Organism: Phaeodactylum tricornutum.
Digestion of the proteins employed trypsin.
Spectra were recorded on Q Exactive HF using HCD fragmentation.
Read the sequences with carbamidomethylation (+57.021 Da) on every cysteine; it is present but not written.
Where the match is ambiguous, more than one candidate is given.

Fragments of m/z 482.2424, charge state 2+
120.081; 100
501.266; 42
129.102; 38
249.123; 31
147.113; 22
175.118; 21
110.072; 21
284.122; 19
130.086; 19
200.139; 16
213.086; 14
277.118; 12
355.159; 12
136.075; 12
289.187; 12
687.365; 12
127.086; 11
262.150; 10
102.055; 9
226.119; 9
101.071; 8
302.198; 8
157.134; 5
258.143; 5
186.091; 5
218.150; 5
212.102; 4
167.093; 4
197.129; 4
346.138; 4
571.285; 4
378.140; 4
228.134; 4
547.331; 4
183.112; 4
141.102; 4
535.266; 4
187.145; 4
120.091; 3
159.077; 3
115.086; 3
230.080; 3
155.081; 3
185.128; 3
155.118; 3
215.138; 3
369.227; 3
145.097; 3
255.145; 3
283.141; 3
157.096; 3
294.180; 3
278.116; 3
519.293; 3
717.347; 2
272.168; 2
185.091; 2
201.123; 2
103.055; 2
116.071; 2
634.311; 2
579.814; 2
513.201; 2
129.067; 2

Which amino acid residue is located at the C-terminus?
Residue: lysine (K).

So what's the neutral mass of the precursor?
962.470 Da, calculated as (m/z − 1.00728) × 2.

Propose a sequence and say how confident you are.
FESVPDAAK
Probability: 99%

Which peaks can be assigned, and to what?
- 102.055: immonium E
- 120.081: immonium F
- 129.102: y(1)-H2O
- 130.086: y(1)-NH3
- 147.113: y(1)
- 185.091: int(PD-CO)
- 197.129: int(VP)
- 200.139: y(2)-H2O
- 201.123: y(2)-NH3
- 213.086: int(PD)
- 218.150: y(2)
- 249.123: a(2)
- 277.118: b(2)
- 284.122: int(PDA)
- 289.187: y(3)
- 346.138: b(3)-H2O
- 355.159: int(PDAA)
- 501.266: y(5)
- 687.365: y(7)

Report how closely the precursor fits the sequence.
The expected m/z is 482.2427, making the error -0.7 ppm.

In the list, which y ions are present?
y1, y2, y3, y5 and y7.

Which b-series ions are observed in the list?
b2.